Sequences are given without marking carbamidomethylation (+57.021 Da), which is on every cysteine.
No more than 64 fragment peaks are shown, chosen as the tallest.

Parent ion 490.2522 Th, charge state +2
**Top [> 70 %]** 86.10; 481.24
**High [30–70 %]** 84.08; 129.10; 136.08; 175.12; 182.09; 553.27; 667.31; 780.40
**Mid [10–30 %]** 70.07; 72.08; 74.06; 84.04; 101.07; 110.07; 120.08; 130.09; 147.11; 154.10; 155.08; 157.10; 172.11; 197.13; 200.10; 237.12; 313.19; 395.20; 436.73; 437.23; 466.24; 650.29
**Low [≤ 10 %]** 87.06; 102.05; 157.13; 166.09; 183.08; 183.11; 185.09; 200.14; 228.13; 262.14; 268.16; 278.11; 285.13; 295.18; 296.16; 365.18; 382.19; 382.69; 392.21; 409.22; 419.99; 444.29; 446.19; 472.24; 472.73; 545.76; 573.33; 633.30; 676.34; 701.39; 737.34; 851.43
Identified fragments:
84.04  immonium Q-NH3
86.10  immonium L/I
87.06  immonium N
101.07  a1+
136.08  immonium Y
172.11  a2+
175.12  y1+
182.09  b2-H2O+
183.08  b2-NH3+
200.10  b2+
200.14  int LN-CO
228.13  int LN
295.18  b3-H2O+
296.16  b3-NH3+
313.19  b3+
382.19  y7-NH3++
395.20  y3+
409.22  b4-H2O+
466.24  y4+
481.24  prec-H2O++
553.27  y5+
650.29  y6-NH3+
667.31  y6+
780.40  y7+
851.43  y8+
Best match: QALNSAGYR
Confidence: high, 99%
Mods: none
Chemical formula: C41H66N14O14
Monoisotopic mass: 978.4883 Da
Error: +1.6 ppm
Backbone bonds with an ion: 7 of 8
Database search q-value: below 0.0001
Source protein: Calpain-A (100119123, A0A7M7J1S0)
Location: 745-753
Observed mass: 978.490 Da

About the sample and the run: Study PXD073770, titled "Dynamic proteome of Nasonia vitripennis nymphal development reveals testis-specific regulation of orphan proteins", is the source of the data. Organism(s): Nasonia vitripennis. Proteins were proteolysed with trypsin. What were the spectra measured on? Q Exactive HF.